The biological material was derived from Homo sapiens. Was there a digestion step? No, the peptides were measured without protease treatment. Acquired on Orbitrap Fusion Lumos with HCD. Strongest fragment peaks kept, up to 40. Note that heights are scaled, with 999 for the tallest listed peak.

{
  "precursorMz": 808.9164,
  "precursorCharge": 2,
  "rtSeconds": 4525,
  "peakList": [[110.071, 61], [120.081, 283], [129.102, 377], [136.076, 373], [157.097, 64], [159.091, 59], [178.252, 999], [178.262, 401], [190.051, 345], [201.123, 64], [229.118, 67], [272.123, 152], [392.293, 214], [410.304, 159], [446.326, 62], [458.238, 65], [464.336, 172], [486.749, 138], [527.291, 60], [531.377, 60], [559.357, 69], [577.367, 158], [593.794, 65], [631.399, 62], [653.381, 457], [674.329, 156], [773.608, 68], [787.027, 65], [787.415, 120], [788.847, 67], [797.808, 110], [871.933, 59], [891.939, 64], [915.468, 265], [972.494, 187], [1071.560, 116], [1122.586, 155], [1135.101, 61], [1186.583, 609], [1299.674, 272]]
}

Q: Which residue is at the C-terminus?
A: Aspartate, symbol D.

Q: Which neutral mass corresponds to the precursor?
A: 1615.818 Da; that is (m/z − 1.00728) times 2.

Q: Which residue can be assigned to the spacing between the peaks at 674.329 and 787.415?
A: The gap equals 113.086 and corresponds to leucine or isoleucine (L/I), which has a residue mass of 113.084.

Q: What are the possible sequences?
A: {"DARALM(+15.99)LQGVDLLAD": "confident, 99%"}

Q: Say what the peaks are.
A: 272.123 is int(GVD) | 458.238 is b8^2 | 486.749 is b9^2 | 527.291 is b5 | 593.794 is b11^2 | 674.329 is b6 | 787.415 is b7 | 915.468 is b8 | 972.494 is b9 | 1071.560 is b10 | 1122.586 is b11-64 | 1186.583 is b11 | 1299.674 is b12